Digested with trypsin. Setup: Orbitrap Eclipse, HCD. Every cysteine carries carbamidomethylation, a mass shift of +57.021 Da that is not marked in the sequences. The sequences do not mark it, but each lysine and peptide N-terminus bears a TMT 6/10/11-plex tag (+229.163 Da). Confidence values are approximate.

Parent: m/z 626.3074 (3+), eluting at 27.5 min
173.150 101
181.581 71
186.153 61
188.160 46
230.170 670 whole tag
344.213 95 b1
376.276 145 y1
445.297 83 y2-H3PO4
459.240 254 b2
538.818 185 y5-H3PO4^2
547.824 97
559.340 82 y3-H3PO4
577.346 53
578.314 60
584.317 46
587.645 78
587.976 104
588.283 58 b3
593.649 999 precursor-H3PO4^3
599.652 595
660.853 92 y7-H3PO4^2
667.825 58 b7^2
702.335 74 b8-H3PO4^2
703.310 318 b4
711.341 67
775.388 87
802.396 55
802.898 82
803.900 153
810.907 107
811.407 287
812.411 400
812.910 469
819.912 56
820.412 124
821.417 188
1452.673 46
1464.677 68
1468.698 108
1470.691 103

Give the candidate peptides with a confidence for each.
NDEDCKNS(ph)K [very strong]

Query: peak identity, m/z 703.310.
What appears at m/z 703.310 is b4, namely the first 4 residues (NDED), charge 1+.